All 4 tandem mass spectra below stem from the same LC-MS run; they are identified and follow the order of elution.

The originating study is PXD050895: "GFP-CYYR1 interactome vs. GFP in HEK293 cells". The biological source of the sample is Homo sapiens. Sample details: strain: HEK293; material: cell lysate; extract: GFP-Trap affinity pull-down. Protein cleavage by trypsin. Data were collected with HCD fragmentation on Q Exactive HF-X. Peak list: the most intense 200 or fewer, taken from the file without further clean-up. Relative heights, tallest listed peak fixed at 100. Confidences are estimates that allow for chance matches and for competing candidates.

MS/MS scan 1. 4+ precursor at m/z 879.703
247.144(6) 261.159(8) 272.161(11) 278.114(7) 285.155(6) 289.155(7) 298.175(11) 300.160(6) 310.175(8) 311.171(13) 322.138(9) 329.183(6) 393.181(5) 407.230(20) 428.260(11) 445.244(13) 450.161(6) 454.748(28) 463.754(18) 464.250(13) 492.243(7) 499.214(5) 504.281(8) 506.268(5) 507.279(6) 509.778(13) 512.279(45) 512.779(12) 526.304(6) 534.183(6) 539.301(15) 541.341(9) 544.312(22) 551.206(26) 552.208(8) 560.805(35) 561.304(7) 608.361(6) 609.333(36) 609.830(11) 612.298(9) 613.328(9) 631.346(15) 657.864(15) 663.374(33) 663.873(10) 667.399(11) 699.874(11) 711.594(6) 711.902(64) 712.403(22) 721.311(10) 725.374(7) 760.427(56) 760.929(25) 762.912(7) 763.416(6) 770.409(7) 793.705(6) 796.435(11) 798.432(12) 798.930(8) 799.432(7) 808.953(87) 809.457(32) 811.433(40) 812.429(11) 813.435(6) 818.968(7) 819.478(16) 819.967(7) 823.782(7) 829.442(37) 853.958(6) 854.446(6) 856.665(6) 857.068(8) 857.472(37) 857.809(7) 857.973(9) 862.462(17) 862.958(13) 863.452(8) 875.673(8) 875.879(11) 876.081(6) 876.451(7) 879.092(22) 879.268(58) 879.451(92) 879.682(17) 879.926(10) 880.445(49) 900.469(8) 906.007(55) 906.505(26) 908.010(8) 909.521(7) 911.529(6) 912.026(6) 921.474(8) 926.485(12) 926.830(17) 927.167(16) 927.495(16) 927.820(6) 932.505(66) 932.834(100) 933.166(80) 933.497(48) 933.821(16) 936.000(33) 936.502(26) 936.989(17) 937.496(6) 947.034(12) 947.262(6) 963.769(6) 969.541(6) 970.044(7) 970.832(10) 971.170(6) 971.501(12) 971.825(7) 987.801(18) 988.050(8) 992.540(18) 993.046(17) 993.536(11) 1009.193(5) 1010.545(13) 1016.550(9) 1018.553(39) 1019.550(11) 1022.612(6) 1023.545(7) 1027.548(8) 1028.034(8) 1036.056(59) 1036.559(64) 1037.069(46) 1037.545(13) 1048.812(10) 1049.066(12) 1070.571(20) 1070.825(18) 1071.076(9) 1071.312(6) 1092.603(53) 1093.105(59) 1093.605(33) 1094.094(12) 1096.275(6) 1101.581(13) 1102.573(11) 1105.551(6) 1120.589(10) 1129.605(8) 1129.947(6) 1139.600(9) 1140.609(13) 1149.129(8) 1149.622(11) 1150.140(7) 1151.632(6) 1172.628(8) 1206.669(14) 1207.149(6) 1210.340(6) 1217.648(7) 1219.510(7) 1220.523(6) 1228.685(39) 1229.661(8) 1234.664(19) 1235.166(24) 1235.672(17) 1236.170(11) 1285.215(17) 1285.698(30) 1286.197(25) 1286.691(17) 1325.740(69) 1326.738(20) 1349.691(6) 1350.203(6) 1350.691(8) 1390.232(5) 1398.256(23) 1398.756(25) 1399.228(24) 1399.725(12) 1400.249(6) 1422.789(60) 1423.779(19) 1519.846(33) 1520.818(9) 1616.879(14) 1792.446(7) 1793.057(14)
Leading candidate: AVTGYNDPETGNIISLFQAMNKELIEKGHGIR
Probability: 0.99
Formula: C154H247N43O49S
Theoretical neutral mass: 3514.7879 Da
Matched peaks: 539.30 -> y_5, 667.40 -> y_6, 796.44 -> y_7, 909.52 -> y_8, 1022.61 -> y_9, 1151.63 -> y_10, 762.91 -> y_13(2+), 798.43 -> y_14(2+), 862.46 -> y_15(2+), 936.00 -> y_16(2+), 992.54 -> y_17(2+), 1036.06 -> y_18(2+), 1092.60 -> y_19(2+), 1149.13 -> y_20(2+), 1234.66 -> y_22(2+), 1285.22 -> y_23(2+), 1349.69 -> y_24(2+), 1398.26 -> y_25(2+), 932.51 -> y_25(3+), 970.83 -> y_26(3+), 272.16 -> b_3, 329.18 -> b_4, 492.24 -> b_5, 721.31 -> b_7, 1219.51 -> b_12, 853.96 -> y_15-NH3(2+), 1027.55 -> y_18-NH3(2+), 1140.61 -> y_20-NH3(2+), 311.17 -> b_4-H2O, 464.25 -> a_5, 285.16 -> internal GNI, 322.14 -> internal TGY, 450.16 -> internal GYND, 499.21 -> internal PETGN, 612.30 -> internal PETGNI, 763.42 -> y_13(2+) iso1, 798.93 -> y_14(2+) iso1, 799.43 -> y_14(2+) iso2, 862.96 -> y_15(2+) iso1, 863.45 -> y_15(2+) iso2, 932.83 -> y_25(3+) iso1, 933.17 -> y_25(3+) iso2, 933.50 -> y_25(3+) iso3, 936.50 -> y_16(2+) iso1, 971.17 -> y_26(3+) iso1, 971.50 -> y_26(3+) iso2, 993.05 -> y_17(2+) iso1, 1036.56 -> y_18(2+) iso1, 1037.07 -> y_18(2+) iso2, 1093.11 -> y_19(2+) iso1, 1093.61 -> y_19(2+) iso2, 1149.62 -> y_20(2+) iso1, 1220.52 -> b_12 iso1, 1235.17 -> y_22(2+) iso1, 1235.67 -> y_22(2+) iso2, 1236.17 -> y_22(2+) iso3, 1350.20 -> y_24(2+) iso1, 1398.76 -> y_25(2+) iso1

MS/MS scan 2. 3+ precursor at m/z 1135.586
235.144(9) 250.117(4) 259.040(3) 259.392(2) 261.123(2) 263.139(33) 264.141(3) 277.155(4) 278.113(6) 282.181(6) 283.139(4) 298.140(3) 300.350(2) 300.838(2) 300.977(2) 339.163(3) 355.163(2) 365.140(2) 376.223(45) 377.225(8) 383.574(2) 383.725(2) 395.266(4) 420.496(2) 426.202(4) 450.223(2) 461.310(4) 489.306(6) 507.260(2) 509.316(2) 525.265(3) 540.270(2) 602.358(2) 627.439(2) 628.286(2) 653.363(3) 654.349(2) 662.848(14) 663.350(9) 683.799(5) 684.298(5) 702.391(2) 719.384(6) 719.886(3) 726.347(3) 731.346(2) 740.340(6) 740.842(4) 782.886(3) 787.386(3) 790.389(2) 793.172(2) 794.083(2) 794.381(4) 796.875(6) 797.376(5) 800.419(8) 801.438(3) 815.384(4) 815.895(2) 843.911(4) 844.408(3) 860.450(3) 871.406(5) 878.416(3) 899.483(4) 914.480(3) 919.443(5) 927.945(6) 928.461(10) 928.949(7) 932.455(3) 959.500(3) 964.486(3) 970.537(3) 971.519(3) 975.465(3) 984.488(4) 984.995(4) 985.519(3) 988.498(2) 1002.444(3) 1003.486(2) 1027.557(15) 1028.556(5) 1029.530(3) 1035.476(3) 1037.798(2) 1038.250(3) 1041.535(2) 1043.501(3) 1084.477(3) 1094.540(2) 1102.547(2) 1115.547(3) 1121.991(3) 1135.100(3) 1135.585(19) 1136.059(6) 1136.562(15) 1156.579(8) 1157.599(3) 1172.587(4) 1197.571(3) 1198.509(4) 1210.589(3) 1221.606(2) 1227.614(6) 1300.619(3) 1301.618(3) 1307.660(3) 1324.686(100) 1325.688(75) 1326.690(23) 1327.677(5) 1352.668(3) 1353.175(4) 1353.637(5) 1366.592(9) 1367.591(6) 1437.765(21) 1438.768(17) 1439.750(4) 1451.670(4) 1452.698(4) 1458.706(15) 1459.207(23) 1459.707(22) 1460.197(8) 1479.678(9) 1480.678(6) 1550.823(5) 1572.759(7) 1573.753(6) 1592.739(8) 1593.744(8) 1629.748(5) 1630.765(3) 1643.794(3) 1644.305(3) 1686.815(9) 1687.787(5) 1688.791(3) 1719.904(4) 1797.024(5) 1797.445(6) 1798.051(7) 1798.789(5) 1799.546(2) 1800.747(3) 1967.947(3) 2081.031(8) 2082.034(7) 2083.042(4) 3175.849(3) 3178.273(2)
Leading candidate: VYLLPDGREEGAGGSAGGPALLPAEGAVFLTTYR
Probability: 0.99
Formula: C153H238N40O48
Theoretical neutral mass: 3403.7412 Da
Matched peaks: 540.27 -> y_4, 653.36 -> y_5, 800.42 -> y_6, 899.48 -> y_7, 970.54 -> y_8, 1027.56 -> y_9, 1156.58 -> y_10, 1227.61 -> y_11, 1324.69 -> y_12, 662.85 -> y_12(2+), 1437.77 -> y_13, 719.38 -> y_13(2+), 1550.82 -> y_14, 1352.67 -> y_28(2+), 1458.71 -> y_30(2+), 263.14 -> b_2, 376.22 -> b_3, 489.31 -> b_4, 1172.59 -> b_10, 1572.76 -> b_16, 1629.75 -> b_17, 815.38 -> b_17(2+), 1686.82 -> b_18, 843.91 -> b_18(2+), 927.95 -> b_20(2+), 1967.95 -> b_21, 984.49 -> b_21(2+), 2081.03 -> b_22, 1210.59 -> y_11-NH3, 1307.66 -> y_12-NH3, 919.44 -> b_20-NH3(2+), 975.47 -> b_21-H2O(2+), 235.14 -> a_2, 461.31 -> a_4, 1135.59 -> precursor(3+), 277.16 -> internal YL, 282.18 -> internal PAL, 283.14 -> internal AGGP, 298.14 -> internal PAE, 395.27 -> internal PALL, 525.27 -> internal PAEGAV, 264.14 -> b_2 iso1, 377.23 -> b_3 iso1, 663.35 -> y_12(2+) iso1, 719.89 -> y_13(2+) iso1, 844.41 -> b_18(2+) iso1, 985.00 -> b_21(2+) iso1, 1028.56 -> y_9 iso1, 1325.69 -> y_12 iso1, 1326.69 -> y_12 iso2, 1353.18 -> y_28(2+) iso1, 1438.77 -> y_13 iso1, 1459.21 -> y_30(2+) iso1, 1459.71 -> y_30(2+) iso2, 1460.20 -> y_30(2+) iso3, 1573.75 -> b_16 iso1, 1630.77 -> b_17 iso1, 2082.03 -> b_22 iso1, 2083.04 -> b_22 iso2

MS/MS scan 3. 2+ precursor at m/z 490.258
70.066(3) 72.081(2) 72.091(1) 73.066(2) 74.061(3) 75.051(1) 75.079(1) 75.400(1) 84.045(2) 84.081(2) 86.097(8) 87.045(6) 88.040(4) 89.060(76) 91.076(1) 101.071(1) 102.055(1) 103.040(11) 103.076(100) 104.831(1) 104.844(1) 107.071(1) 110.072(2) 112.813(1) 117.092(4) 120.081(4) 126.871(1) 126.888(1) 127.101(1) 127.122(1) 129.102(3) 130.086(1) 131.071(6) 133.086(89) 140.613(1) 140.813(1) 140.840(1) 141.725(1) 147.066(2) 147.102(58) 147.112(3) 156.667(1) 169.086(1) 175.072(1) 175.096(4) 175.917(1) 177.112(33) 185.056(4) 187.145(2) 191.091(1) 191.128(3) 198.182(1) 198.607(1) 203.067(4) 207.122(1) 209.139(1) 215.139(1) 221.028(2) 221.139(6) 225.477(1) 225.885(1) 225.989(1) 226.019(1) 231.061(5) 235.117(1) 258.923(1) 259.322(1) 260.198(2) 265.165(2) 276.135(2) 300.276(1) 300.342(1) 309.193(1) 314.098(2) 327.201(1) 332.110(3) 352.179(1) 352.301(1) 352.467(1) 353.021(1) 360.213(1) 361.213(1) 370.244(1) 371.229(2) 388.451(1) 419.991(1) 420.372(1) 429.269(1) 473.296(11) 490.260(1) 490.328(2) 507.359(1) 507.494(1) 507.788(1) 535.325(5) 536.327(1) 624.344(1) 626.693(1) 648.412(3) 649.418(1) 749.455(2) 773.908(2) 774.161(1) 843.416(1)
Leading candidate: DDTLFQLK
Probability: 0.90
Formula: C44H70N10O15
Theoretical neutral mass: 978.5022 Da
Matched peaks: 147.11 -> y_1, 260.20 -> y_2, 535.33 -> y_4, 648.41 -> y_5, 749.46 -> y_6, 231.06 -> b_2, 332.11 -> b_3, 129.10 -> y_1-H2O, 130.09 -> y_1-NH3, 370.24 -> y_3-H2O, 371.23 -> y_3-NH3, 314.10 -> b_3-H2O, 88.04 -> a_1, 203.07 -> a_2, 490.26 -> precursor(2+), 74.06 -> Imm-T, 84.05 -> Imm-Q-NH3, 84.08 -> Imm-K-NH3, 86.10 -> Imm-L/I, 101.07 -> Imm-Q, 120.08 -> Imm-F, 536.33 -> y_4 iso1, 649.42 -> y_5 iso1

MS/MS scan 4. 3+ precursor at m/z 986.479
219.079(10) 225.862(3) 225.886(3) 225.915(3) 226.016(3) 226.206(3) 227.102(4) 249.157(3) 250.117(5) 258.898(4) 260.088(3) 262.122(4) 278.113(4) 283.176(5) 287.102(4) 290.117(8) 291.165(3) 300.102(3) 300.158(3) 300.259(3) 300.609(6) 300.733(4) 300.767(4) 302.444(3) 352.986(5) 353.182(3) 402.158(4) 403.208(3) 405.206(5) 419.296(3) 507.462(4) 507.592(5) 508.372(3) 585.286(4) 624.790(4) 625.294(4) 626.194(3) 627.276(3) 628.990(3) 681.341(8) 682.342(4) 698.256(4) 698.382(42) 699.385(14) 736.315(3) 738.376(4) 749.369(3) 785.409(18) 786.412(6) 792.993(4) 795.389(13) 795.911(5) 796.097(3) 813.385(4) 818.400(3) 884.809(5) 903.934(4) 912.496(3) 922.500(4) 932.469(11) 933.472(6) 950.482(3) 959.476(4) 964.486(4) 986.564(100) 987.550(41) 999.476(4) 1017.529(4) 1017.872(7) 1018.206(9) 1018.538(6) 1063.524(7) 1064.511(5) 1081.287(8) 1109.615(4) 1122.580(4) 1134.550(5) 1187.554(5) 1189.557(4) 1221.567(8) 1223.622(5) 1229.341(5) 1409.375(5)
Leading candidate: M(+15.99)AAIGTDKELSDLLDFSAMFSPPVNSGK
Probability: 0.90
Formula: C129H205N31O44S2
Theoretical neutral mass: 2956.4198 Da
Matched peaks: 291.17 -> y_3, 405.21 -> y_4, 698.38 -> y_7, 785.41 -> y_8, 1063.52 -> y_10, 1134.55 -> y_11, 219.08 -> b_2, 290.12 -> b_3, 624.79 -> b_12(2+), 681.34 -> b_13(2+), 795.39 -> b_15(2+), 903.93 -> b_17-NH3(2+), 262.12 -> a_3, 625.29 -> b_12(2+) iso1, 699.39 -> y_7 iso1, 786.41 -> y_8 iso1